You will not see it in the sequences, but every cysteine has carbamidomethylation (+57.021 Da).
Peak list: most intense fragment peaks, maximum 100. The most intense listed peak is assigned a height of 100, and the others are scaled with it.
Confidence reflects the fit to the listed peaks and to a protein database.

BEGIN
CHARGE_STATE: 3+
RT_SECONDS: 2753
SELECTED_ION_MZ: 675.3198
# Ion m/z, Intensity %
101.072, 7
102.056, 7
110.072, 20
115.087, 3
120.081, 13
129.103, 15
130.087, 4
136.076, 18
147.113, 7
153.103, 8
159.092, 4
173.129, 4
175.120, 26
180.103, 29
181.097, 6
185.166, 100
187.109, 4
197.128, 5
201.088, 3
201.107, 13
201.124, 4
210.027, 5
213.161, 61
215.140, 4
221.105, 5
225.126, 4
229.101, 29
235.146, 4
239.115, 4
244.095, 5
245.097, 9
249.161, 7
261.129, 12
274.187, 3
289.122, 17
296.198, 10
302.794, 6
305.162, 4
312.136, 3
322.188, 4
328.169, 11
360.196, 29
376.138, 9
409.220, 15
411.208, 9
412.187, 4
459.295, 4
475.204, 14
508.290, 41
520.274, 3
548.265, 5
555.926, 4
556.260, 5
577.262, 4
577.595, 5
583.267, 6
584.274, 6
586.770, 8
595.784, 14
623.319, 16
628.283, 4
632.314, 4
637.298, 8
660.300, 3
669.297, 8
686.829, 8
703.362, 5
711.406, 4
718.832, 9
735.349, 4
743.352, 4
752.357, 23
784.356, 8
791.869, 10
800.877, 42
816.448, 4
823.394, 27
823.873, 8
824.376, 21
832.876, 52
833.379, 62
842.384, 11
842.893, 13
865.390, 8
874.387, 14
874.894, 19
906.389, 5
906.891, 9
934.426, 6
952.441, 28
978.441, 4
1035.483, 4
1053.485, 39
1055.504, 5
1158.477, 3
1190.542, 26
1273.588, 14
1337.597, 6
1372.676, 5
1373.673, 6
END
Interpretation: VIM(ox)PMVM(ox)HTEAEDVSFR (confidence 99%)
Elemental formula: C86H138N22O28S3; Mass error: +8.0 ppm; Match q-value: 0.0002; Observed mass: 2022.938 Da
Peak identities:
  175.120 y1 +R
  322.188 y2 +F
  409.220 y3 +S
  508.290 y4 +V
  623.319 y5 +D
  752.357 y6 +E
  823.394 y7 +A
  952.441 y8 +E
  1053.485 y9 +T
  1190.542 y10 +H
  595.784 y10^2
  1337.597 y11 +M(ox)
  669.297 y11^2
  718.832 y12^2 +V
  784.356 y13^2 +M
  832.876 y14^2 +P
  906.389 y15^2 +M(ox)
  213.161 b2 +VI
  360.196 b3 +M(ox)
  305.162 y2-NH3
  934.426 y8-H2O
  1035.483 y9-H2O
  586.770 y10-H2O^2
  1273.588 y11-CH4SO
  637.298 y11-CH4SO^2
  660.300 y11-H2O^2
  686.829 y12-CH4SO^2
  800.877 y14-CH4SO^2
  823.873 y14-H2O^2
  824.376 y14-NH3^2
  296.198 b3-CH4SO
  185.166 a2
  187.109 int. VS
  201.088 int. EA
  201.107 int. PM-CO
  221.105 int. HT-H2O
  229.101 int. PM
  239.115 int. HT
  245.097 int. M(ox)P
  261.129 int. IM(ox)
  328.169 int. PMV
  376.138 int. M(ox)PM
  475.204 int. M(ox)PMV
  102.056 imm E
  110.072 imm H
  120.081 imm F
  833.379 y14^2+i
  906.891 y15^2+i

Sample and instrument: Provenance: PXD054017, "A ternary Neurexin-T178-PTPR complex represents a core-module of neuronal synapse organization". Species in the dataset: Mus musculus and Rattus norvegicus. Cleavage enzyme: trypsin. Fragment ions were generated by HCD.